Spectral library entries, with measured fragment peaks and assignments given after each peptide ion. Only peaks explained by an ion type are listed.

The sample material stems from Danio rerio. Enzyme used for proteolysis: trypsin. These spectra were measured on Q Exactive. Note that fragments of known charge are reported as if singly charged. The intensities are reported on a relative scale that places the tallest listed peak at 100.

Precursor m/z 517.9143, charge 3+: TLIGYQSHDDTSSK
```text
mz=101.0713 int=16 [imm Q]
mz=110.0716 int=7 [imm H]
mz=129.1022 int=15 [y1-H2O]
mz=130.0861 int=6 [y1-NH3]
mz=136.0755 int=23 [imm Y]
mz=143.1179 int=5 [int. IG-CO]
mz=147.1127 int=11 [y1]
mz=171.1129 int=3 [int. IG]
mz=187.1439 int=100 [a2]
mz=193.0972 int=8 [int. GY-CO]
mz=197.1289 int=3 [b2-H2O]
mz=215.1387 int=29 [b2]
mz=221.0922 int=4 [int. GY]
mz=234.1449 int=8 [y2]
mz=292.1306 int=3 [int. YQ]
mz=321.1779 int=3 [y3]
mz=422.2244 int=5 [y4]
mz=493.7119 int=3 [y9-H2O++]
mz=502.7167 int=3 [y9++]
mz=537.2473 int=3 [y5]
mz=652.2733 int=4 [y6]
mz=660.7925 int=3 [y12-NH3++]
mz=789.3335 int=5 [y7]
mz=876.3701 int=19 [y8]
mz=987.4034 int=9 [y9-NH3]
mz=1167.4895 int=7 [y10]
mz=1224.5109 int=49 [y11]
mz=1337.5940 int=39 [y12]
```
Probability correct: 0.99

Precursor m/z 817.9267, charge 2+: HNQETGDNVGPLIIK
```text
mz=110.0715 int=40 [imm H]
mz=129.1022 int=100 [y1-H2O]
mz=130.0861 int=10 [y1-NH3]
mz=147.1129 int=22 [y1]
mz=252.1092 int=26 [b2]
mz=260.1973 int=12 [y2]
mz=268.1654 int=5 [int. GPL]
mz=509.2053 int=5 [b4]
mz=640.4368 int=10 [y6]
mz=808.9162 int=9 [precursor-H2O++]
mz=853.5447 int=5 [y8]
mz=995.4040 int=7 [b9]
mz=1052.4390 int=31 [b10]
mz=1262.5667 int=5 [b12]
```
Probability correct: 0.99

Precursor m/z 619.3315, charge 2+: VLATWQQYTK
```text
mz=101.0713 int=14 [imm Q]
mz=129.1023 int=42 [y1-H2O]
mz=130.0863 int=15 [y1-NH3]
mz=136.0759 int=28 [imm Y]
mz=147.1127 int=47 [y1]
mz=157.1335 int=14 [int. LA-CO]
mz=159.0917 int=11 [imm W]
mz=185.1289 int=14 [int. LA]
mz=185.1648 int=100 [a2]
mz=213.1596 int=61 [b2]
mz=248.1608 int=10 [y2]
mz=411.2231 int=12 [y3]
mz=539.2805 int=10 [y4]
mz=667.3389 int=12 [y5]
mz=853.4183 int=23 [y6]
mz=954.4670 int=27 [y7]
mz=1007.4901 int=11 [y8-H2O]
mz=1025.5044 int=55 [y8]
```
Probability correct: 0.99

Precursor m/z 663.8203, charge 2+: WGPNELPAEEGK
```text
mz=102.0554 int=9 [imm E]
mz=129.1023 int=30 [y1-H2O]
mz=130.0865 int=14 [y1-NH3]
mz=147.1130 int=17 [y1]
mz=155.0815 int=8 [int. GP]
mz=159.0915 int=43 [imm W]
mz=204.1345 int=32 [y2]
mz=212.1028 int=22 [int. PN]
mz=333.1772 int=8 [y3]
mz=341.1444 int=14 [int. PNE]
mz=427.1834 int=12 [int. PAEE]
mz=454.2280 int=9 [int. PNEL]
mz=533.2599 int=10 [y5]
mz=612.2932 int=7 [y6-H2O]
mz=630.3090 int=100 [y6]
mz=743.3927 int=24 [y7]
mz=872.4310 int=15 [y8]
mz=986.4803 int=14 [y9]
mz=1083.5342 int=28 [y10]
```
Probability correct: 0.99

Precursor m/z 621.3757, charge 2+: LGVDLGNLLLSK
```text
mz=129.1023 int=49 [y1-H2O]
mz=130.0862 int=22 [y1-NH3]
mz=143.1176 int=26 [a2]
mz=147.1124 int=28 [y1]
mz=157.0973 int=10 [int. GV]
mz=171.1126 int=63 [b2]
mz=173.1288 int=10 [int. LS-CO]
mz=201.1232 int=18 [int. LS]
mz=215.1027 int=10 [int. VD]
mz=234.1442 int=35 [y2]
mz=270.1816 int=18 [b3]
mz=272.1239 int=22 [int. GVD]
mz=285.1558 int=20 [int. LGN]
mz=347.2296 int=28 [y3]
mz=385.2082 int=36 [b4]
mz=398.2376 int=14 [int. LGNL]
mz=460.3128 int=21 [y4]
mz=573.3976 int=11 [y5]
mz=744.4614 int=98 [y7]
mz=857.5388 int=46 [y8]
mz=972.5700 int=100 [y9]
mz=1071.6364 int=8 [y10]
mz=1128.6614 int=50 [y11]
```
Probability correct: 0.99